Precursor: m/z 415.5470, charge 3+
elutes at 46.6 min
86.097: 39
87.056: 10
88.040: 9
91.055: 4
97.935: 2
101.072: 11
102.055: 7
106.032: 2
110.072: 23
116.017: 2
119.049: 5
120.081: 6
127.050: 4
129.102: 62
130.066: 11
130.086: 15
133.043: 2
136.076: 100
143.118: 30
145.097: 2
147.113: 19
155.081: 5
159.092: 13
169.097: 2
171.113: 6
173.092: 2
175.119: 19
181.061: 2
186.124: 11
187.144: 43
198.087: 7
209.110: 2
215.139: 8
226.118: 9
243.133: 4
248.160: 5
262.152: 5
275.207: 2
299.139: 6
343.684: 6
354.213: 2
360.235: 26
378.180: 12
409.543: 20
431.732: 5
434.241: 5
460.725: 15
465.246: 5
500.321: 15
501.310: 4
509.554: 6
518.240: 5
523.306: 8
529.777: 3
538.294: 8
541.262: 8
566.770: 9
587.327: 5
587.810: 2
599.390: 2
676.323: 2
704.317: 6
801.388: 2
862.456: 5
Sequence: ESVKDYYGKR (confidence 0.99)
Chemical formula: C55H85N15O18
Monoisotopic mass: 1243.6197 Da
Cleavages seen: 6 of 9
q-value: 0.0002
Protein match: Arsenite methyltransferase (NEMVEDRAFT_v1g98842, A7RZM6)
Location: 5-14
Protein's organism: Nematostella vectensis
Measured neutral mass: 1243.619 Da
Fragment annotation: imm. D = 88.040, a1 = 102.055, imm. Y = 136.076, y1 = 175.119, y4²⁺ = 262.152, y5²⁺ = 343.684, y3 = 360.235, precursor-H2O³⁺ = 409.543, y7²⁺ = 465.246, b5-H2O = 541.262, b6-H2O = 704.317, y6 = 801.388

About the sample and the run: The sample is from Nematostella vectensis. Eggs dejellied with cysteine; lysis in 8 M urea/ammonium bicarbonate, DTT/iodoacetamide, trypsin digestion, C18 StageTip desalting; nanoUHPLC 180-min gradient on 50 cm PepMap C18, Q Exactive Plus, data-dependent top-15 HCD. The enzyme used for digestion was trypsin. Frag. method: HCD.